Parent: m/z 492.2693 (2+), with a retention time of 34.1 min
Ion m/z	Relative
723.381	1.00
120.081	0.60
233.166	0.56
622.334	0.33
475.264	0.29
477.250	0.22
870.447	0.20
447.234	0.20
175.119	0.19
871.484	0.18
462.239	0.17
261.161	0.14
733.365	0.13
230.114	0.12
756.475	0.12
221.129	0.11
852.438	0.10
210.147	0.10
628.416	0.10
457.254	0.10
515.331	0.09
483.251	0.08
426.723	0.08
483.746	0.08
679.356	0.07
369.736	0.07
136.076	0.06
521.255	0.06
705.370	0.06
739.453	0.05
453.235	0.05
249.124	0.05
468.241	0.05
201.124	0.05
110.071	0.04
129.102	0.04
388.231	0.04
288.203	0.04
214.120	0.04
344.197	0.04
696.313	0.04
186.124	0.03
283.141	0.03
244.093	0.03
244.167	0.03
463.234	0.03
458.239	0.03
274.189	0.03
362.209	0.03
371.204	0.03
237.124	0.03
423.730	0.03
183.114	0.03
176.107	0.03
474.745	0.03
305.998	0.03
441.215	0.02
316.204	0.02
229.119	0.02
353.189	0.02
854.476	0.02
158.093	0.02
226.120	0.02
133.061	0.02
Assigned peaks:
ion	m/z
y(1) +R	175.119
y(2) +V	274.189
y(3) +N	388.231
y(4) +S	475.264
y(5) +F	622.334
y(6) +T	723.381
y(7) +F	870.447
b(2) +LF	261.161
b(3) +T	362.209
y(1)-NH3	158.093
y(3)-NH3	371.204
y(4)-H2O	457.254
y(4)-NH3	458.239
y(6)-H2O	705.370
y(6)-H2O^2+	353.189
y(7)-H2O	852.438
y(7)-H2O^2+	426.723
b(3)-H2O	344.197
a(2)	233.166
internal NV-CO	186.124
internal NV	214.120
internal FT-CO	221.129
internal FT	249.124
imm F	120.081
First choice: LFTFSNVR (99%)
Modifications: none
Chemical formula: C46H70N12O12
Calculated mass: 982.5236 Da
Error: +0.4 ppm
From protein: Exosome complex component 10 homolog (Rrp6, Q9VFF3)

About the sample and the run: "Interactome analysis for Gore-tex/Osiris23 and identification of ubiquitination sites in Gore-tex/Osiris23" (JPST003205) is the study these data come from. organism=Drosophila melanogaster. Sample conditions: strain: Schneider 2 (S2) cells; material: cultured cells; medium: Sf-900II serum-free medium. Enzyme used for proteolysis: trypsin.